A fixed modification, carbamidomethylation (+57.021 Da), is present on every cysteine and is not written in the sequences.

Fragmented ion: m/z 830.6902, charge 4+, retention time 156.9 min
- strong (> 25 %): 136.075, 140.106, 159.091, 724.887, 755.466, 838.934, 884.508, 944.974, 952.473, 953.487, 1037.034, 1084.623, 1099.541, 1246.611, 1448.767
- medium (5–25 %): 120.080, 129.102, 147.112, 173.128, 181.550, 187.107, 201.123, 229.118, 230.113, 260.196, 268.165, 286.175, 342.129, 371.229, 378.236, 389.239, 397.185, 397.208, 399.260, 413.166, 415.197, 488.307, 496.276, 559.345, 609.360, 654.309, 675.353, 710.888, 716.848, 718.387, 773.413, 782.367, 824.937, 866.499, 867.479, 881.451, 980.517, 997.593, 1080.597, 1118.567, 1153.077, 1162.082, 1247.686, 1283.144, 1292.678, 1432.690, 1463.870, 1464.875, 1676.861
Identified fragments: 129.102 y(1)-H2O; 136.075 imm. Y; 147.112 y(1); 173.128 SL-CO internal; 187.107 b(2); 201.123 SL internal; 229.118 VE internal; 260.196 y(2); 268.165 b(3)-H2O; 286.175 b(3); 371.229 y(3)-H2O; 378.236 y(7)++; 389.239 y(3); 397.208 PDK[Propionyl] internal; 399.260 b(4); 488.307 y(4); 496.276 PVAVE internal; 559.345 y(5); 609.360 PVAVEL internal; 675.353 b(13)++; 724.887 b(14)++; 755.466 y(7); 773.413 b(15)++; 838.934 b(16)++; 866.499 y(8)-H2O; 867.479 b(8); 884.508 y(8); 944.974 b(18)++; 997.593 y(9); 1037.034 b(19)++; 1080.597 b(10); 1084.623 y(10); 1118.567 b(20)++; 1153.077 b(21)-H2O++; 1162.082 b(21)++; 1247.686 y(11); 1283.144 b(23)++; 1292.678 b(12); 1448.767 b(14); 1676.861 b(16)
Candidate: SVVLMSHLGRPDGVPMPDK[Propionyl]YSLEPVAVELK (90%)
Modified residues: propionylation on K19
Monoisotopic mass: 3318.7356 Da
Bonds covered: 21 of 29
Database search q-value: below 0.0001
Protein match: Phosphoglycerate kinase 1 (PGK1, P00558)
Protein's organism: Homo sapiens
Order not fixed by the main ion series: S1-V2, M5-L8, G9-R10, P11-D12, P17-D18, P24-V25

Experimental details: The study covers Escherichia coli and Homo sapiens. The study tests whether pre-fixing cells with 4% formaldehyde, optionally followed by Triton X-100 permeabilization, preserves cell structure and improves in situ protein labeling and crosslinking for crosslinking mass spectrometry. These runs are monovalent NHS-ester labeling experiments in A549 lung carcinoma cells, comparing live cells with formaldehyde-fixed and fixed plus permeabilized cells, to measure the percent of the proteome labeled. Conditions of this sample: strain: A549; material: cells; treatment: 4% formaldehyde fixation; dose: 1 mM labeling reagent; time: 30 min labeling; medium: Ham's F-12K with 10% FBS. Enzyme: trypsin. Precursors were fragmented using HCD; instrument: Orbitrap Eclipse.